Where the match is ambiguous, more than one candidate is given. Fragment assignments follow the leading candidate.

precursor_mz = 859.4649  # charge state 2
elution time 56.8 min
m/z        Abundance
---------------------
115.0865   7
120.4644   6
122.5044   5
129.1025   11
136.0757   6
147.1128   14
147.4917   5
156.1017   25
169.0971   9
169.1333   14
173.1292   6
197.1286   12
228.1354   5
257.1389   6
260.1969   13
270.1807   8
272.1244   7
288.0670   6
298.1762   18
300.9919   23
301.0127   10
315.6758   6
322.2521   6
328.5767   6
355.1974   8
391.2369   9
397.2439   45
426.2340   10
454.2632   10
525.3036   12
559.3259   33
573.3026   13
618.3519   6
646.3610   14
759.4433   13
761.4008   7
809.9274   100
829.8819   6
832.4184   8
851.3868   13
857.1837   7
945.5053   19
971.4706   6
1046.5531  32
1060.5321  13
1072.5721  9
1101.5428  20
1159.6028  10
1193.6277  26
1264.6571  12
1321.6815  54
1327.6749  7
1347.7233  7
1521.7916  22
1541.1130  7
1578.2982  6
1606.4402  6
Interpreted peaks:
ion	m/z
y1-H2O	129.1025
y1	147.1128
internal PA	169.0971
a2	169.1333
b2	197.1286
y2	260.1969
internal PK(+72.02)-CO	270.1807
internal PK(+72.02)	298.1762
internal PK(+72.02)G	355.1974
y3	391.2369
b3	397.2439
internal PK(+72.02)GA	426.2340
b4	454.2632
b5	525.3036
y5	559.3259
internal PK(+72.02)GAF	573.3026
y6	646.3610
y7	759.4433
y14²⁺	761.4008
y15²⁺	809.9274
y9	945.5053
y10	1046.5531
b10	1072.5721
b11	1159.6028
y11	1193.6277
y12	1264.6571
y13	1321.6815
b13	1327.6749
y14	1521.7916
Sequence: VPK(+72.02)GAFTGEISPAMLK
Certainty: highly likely
Modifications: lactylation on K3
Molecular formula: C78H128N18O23S
Theoretical neutral mass: 1716.9120 Da
Precursor error: +1.9 ppm
Bond coverage: 13 of 15
Measured neutral mass: 1716.915 Da

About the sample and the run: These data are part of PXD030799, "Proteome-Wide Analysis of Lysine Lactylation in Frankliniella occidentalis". The origin of the sample is Frankliniella sp. BIOUG14947-G11. Conditions of this sample: material: whole insect; extract: anti-lactyllysine immunoaffinity enrichment. The digesting enzyme was trypsin. For these measurements the instrument was Q Exactive HF and fragmentation was done by HCD.